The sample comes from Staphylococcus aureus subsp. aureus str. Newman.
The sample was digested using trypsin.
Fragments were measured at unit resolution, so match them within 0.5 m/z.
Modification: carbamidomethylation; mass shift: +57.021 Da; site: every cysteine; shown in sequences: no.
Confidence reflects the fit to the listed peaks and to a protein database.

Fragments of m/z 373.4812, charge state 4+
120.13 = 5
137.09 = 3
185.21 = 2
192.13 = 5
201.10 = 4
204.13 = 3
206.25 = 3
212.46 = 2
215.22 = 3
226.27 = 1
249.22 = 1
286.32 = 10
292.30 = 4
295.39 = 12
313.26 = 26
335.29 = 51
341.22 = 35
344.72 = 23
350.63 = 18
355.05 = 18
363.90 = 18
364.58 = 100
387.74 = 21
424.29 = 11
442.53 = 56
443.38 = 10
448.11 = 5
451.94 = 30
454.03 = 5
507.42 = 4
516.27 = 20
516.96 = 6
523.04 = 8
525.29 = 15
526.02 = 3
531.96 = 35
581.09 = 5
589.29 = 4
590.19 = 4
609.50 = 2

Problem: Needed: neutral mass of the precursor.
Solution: Computed: 1489.896 Da. Method: (m/z − 1.00728) × 4.

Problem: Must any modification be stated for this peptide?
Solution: Affirmative: a heavy SILAC label on K1, a heavy SILAC label on K3, a heavy SILAC label on R6 and a heavy SILAC label on R12.

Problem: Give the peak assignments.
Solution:
y(1): 185.21
y(2): 313.26
y(4): 589.29
y(4)++: 295.39
y(8)++: 531.96
y(8)+++: 355.05
b(4)++: 215.22
b(8)++: 451.94
b(9)++: 525.29
b(9)+++: 350.63
y(3)-H2O: 424.29
y(8)-H2O++: 523.04
b(9)-H2O++: 516.27
immonium F: 120.13

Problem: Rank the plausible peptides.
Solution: K[+8.0142]GK[+8.0142]VPR[+10.0083]PIFEQR[+10.0083]
Confidence: 99%

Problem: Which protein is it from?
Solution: Trigger factor (tig, A6QHK9), residues 46 to 57.

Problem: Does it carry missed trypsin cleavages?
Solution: It has none.

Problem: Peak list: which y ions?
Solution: y1, y2, y4 and y8.

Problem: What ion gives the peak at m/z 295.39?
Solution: Assignment for m/z 295.39: y(4)++, i.e. the last 4 residues (FEQR), charge 2+.